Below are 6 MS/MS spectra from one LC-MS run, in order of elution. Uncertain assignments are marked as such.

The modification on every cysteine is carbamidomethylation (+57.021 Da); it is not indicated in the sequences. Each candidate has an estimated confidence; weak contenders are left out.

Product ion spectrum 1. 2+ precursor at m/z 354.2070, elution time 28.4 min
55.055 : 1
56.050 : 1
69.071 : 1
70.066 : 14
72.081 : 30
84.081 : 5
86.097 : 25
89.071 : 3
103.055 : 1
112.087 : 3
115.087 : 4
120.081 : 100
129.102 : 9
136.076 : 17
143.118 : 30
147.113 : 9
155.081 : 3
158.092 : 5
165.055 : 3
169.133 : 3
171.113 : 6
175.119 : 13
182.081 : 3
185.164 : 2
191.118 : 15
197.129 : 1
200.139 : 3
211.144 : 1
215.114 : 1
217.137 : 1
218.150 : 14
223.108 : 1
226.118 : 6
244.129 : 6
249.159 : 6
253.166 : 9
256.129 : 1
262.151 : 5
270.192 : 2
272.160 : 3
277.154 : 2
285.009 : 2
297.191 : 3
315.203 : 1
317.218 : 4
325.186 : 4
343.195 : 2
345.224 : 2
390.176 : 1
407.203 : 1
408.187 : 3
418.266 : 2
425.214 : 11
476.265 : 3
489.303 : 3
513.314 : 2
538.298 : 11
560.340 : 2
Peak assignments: 147.113 y_1 +K | 218.150 y_2 +A | 317.218 y_3 +V | 418.266 y_4 +T | 489.303 y_5 +A | 560.340 y_6 +A | 129.102 y_1-H2O | 200.139 y_2-H2O | 272.160 y_6-NH3++ | 191.118 a_2 | 143.118 internal VA-CO | 171.113 internal VA | 226.118 internal AAT-H2O | 244.129 internal AAT | 343.195 internal AATV | 72.081 immonium V | 84.081 immonium K-NH3 | 120.081 immonium F
Interpretation: FAATVAK
Estimated probability: 95%
Alternative assignments: none
Theoretical neutral mass: 706.4014 Da

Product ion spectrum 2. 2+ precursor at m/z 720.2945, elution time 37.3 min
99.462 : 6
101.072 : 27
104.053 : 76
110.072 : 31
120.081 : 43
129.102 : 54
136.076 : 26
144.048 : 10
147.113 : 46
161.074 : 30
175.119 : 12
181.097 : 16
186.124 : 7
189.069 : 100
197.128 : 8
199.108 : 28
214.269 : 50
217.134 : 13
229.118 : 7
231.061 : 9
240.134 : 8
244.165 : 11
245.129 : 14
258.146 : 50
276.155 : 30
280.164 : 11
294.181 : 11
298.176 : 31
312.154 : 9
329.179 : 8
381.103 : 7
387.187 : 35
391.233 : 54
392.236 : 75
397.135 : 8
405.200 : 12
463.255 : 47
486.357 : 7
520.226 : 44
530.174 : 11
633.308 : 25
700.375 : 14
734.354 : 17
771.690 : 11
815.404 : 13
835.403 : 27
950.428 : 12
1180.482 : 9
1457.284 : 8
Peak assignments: 147.113 y_1 +K | 276.155 y_2 +E | 405.200 y_3 +E | 520.226 y_4 +D | 633.308 y_5 +L | 734.354 y_6 +T | 835.403 y_7 +T | 950.428 y_8 +D | 1180.482 y_10 +DD | 189.069 b_2 +MG | 129.102 y_1-H2O | 258.146 y_2-H2O | 387.187 y_3-H2O | 161.074 a_2 | 229.118 internal LD | 231.061 internal DD | 104.053 immonium M
Interpretation: MGADDDTTLDEEK
Estimated probability: 99%
Alternative assignments: none
Theoretical neutral mass: 1438.5770 Da

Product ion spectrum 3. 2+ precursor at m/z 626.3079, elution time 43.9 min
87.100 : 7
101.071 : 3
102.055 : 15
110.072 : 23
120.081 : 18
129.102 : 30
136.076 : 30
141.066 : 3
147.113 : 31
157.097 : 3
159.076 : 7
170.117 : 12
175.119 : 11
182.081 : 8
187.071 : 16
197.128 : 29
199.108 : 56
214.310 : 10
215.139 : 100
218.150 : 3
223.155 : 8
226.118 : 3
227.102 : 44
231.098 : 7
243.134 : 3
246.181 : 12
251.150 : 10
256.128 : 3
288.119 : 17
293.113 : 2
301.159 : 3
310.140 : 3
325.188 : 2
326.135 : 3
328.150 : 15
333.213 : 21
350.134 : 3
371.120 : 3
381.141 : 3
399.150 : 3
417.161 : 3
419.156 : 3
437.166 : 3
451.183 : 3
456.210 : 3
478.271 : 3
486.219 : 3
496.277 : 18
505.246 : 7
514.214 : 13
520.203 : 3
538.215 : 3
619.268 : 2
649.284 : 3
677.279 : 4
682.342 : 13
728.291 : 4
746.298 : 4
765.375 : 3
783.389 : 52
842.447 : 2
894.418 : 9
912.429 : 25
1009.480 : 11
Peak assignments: 147.113 y_1 +K | 246.181 y_2 +V | 333.213 y_3 +S | 496.277 y_4 +Y | 682.342 y_6 +GE | 783.389 y_7 +T | 912.429 y_8 +E | 1009.480 y_9 +P | 505.246 y_9++ | 243.134 b_2 +EI | 129.102 y_1-H2O | 478.271 y_4-H2O | 765.375 y_7-H2O | 894.418 y_8-H2O | 102.055 a_1 | 215.139 a_2 | 141.066 internal TG-H2O | 159.076 internal TG | 187.071 internal GE | 199.108 internal PE-CO | 227.102 internal PE | 231.098 internal ET | 288.119 internal ETG | 293.113 internal EY | 310.140 internal PET-H2O | 328.150 internal PET | 350.134 internal GEY | 417.161 internal ETGE | 437.166 internal GEYS | 451.183 internal TGEY | 514.214 internal PETGE | 677.279 internal PETGEY | 136.076 immonium Y
Interpretation: EIPETGEYSVK
Estimated probability: 99%
Alternative assignments: none
Theoretical neutral mass: 1250.6030 Da

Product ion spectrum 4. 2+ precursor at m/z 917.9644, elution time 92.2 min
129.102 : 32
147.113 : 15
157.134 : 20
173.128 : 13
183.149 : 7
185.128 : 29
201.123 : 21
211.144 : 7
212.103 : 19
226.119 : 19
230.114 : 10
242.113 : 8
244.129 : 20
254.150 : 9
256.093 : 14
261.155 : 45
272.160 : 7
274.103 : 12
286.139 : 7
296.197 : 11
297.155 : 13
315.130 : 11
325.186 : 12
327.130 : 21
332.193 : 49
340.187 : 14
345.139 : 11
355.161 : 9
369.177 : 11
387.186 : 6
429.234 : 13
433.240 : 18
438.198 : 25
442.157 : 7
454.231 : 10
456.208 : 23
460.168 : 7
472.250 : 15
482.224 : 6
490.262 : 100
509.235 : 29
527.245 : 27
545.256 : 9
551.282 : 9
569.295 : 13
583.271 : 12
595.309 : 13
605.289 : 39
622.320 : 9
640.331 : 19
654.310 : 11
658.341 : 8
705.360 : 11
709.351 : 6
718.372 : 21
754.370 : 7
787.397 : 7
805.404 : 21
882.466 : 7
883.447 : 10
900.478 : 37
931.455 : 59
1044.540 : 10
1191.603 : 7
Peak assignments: 147.113 y_1 +K | 705.360 y_6 | 931.455 y_8 +PE | 1044.540 y_9 +L | 1191.603 y_10 +F | 185.128 b_2 +AL | 129.102 y_1-H2O | 325.186 b_4-H2O | 157.134 a_2
Interpretation: ALASATEFLPELNEAMK
Estimated probability: 85%
Alternative assignments: none
Theoretical neutral mass: 1833.9183 Da

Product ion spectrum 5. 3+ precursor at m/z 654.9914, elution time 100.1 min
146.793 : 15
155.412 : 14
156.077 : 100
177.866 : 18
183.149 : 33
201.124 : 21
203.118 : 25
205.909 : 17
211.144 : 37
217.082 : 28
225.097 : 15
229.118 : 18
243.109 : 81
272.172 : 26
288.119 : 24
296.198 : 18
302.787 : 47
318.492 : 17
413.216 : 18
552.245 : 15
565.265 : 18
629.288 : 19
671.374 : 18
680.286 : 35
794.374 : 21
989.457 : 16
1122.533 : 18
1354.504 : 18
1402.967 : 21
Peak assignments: 156.077 y_1 +H | 243.109 y_2 +S | 413.216 y_4 +AV | 629.288 y_6 +SE | 565.265 b_5 | 680.286 b_6 +D | 1122.533 b_10 | 225.097 y_2-H2O | 288.119 internal SEA
Interpretation: KYGSEDILSELVSEAVSH
Estimated probability: 90%
Alternative assignments: none
Theoretical neutral mass: 1961.9582 Da

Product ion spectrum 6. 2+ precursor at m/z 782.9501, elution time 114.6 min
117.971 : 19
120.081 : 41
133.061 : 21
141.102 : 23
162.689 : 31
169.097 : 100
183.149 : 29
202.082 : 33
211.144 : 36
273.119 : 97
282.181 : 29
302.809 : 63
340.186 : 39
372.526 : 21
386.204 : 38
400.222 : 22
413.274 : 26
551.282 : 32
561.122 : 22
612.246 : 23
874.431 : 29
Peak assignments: 413.274 y_4 | 202.082 b_2 +NS | 273.119 b_3 +A | 386.204 b_4 +L | 282.181 internal PAL | 340.186 internal PLE
Interpretation: NSALVPLEQTVPALL
Estimated probability: 80%
Alternative assignments: none

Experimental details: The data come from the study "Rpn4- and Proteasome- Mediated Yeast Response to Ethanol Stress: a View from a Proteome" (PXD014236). The specimen is from Saccharomyces cerevisiae. Cells lysed by sonication in ProteaseMAX, reduced, alkylated, trypsin digested, desalted on Oasis HLB. Nano LC C18 (120 min gradient) on Q Exactive HF, DDA top 15. Conditions of this sample: medium: YPD. Peptides were produced with trypsin as the protease. Tandem mass spectra were obtained on Q Exactive HF.